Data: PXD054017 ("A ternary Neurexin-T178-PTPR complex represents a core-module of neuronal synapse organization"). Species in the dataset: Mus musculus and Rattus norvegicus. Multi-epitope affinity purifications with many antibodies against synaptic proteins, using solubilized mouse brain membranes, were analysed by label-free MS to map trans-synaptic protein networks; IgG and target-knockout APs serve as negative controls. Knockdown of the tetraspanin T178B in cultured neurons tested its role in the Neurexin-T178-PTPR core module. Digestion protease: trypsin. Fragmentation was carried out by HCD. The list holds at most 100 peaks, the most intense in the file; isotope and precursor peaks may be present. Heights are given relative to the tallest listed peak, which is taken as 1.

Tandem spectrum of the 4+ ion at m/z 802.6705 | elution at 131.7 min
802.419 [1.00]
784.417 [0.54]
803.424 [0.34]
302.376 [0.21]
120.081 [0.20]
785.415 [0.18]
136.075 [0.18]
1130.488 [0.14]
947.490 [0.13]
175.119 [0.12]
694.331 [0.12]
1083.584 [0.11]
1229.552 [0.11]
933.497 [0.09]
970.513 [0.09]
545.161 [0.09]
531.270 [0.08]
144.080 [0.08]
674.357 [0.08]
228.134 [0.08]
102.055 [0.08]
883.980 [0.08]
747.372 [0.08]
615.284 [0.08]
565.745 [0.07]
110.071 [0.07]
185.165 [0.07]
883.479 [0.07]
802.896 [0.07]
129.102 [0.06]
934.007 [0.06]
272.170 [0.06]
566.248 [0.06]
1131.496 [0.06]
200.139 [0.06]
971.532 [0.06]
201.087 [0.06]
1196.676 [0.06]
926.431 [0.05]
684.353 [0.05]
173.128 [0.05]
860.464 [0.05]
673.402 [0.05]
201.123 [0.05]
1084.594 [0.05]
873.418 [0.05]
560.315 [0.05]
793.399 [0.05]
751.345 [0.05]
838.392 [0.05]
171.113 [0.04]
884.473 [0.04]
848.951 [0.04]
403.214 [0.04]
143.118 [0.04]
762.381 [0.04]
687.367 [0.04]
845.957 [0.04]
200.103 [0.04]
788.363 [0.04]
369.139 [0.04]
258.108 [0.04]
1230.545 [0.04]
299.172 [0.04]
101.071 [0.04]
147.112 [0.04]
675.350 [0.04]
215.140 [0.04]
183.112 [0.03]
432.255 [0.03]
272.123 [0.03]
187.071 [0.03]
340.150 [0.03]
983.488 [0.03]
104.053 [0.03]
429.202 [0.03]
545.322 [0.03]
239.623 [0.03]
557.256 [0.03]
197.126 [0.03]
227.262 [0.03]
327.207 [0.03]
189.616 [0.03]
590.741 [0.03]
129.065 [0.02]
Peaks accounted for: 147.112 is y1 +K, 687.367 is y6, 784.417 is y7 +P, 883.479 is y8 +V, 970.513 is y9 +S, 1083.584 is y10 +L, 1196.676 is y11 +L, 883.980 is y17^2, 933.497 is y18^2 +V, 228.134 is b2 +NL, 694.331 is b6, 751.345 is b7 +G, 838.392 is b8 +S, 1130.488 is b10 +YE, 565.745 is b10^2, 1229.552 is b11 +V, 615.284 is b11^2, 129.102 is y1-18, 200.139 is a2, 143.118 is int. VA-28, 171.113 is int. VA, 173.128 is int. LS-28, 183.112 is int. LS-18, 187.071 is int. EG, 197.126 is int. VP, 201.087 is int. AE, 201.123 is int. LS, 258.108 is int. AEG, 101.071 is immonium Q, 102.055 is immonium E, 110.071 is immonium H, 136.075 is immonium Y, 566.248 is b10^2 13C, 785.415 is y7 13C, 884.473 is y17^2 13C, 934.007 is y18^2 13C, 971.532 is y9 13C, 1084.594 is y10 13C, 1131.496 is b10 13C, 1230.545 is b11 13C
Candidate: NLNQHSGSYEVIVAEGEALLLSVPPGEEKK [almost certain, 99%]
Modifications: none; Formula: C141H227N37O48; Error: +2.2 ppm; Intensity explained: 46%; Bond coverage: 15 of 29; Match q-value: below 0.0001; From protein: Microtubule-actin cross-linking factor 1, isoforms 1/2/3/4 (Macf1, Q9QXZ0); Position in protein: 4806-4835